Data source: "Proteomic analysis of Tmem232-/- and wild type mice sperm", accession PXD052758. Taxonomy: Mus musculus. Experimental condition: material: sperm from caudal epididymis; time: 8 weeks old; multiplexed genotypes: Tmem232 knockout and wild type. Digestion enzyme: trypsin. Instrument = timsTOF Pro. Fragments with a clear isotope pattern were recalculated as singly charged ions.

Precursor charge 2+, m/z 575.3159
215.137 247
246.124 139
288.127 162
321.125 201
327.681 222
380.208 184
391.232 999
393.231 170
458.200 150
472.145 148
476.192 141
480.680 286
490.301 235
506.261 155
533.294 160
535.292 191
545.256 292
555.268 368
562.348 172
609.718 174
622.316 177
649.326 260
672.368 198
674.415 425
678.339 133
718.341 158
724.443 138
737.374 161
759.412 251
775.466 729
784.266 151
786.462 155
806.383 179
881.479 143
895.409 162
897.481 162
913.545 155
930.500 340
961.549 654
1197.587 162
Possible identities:
1) TSWTLAVPFK - 0.99
Modifications: none | Monoisotopic mass: 1148.6230 Da | Mass error: -5.0 ppm | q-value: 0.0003 | Protein: Dynein axonemal heavy chain 3 (Dnah3, Q8BW94)
Fragment assignments: y3 at 391.232; b4-18 at 458.200; y4 at 490.301; y6 at 674.415; b7 at 759.412; y7 at 775.466; y8 at 961.549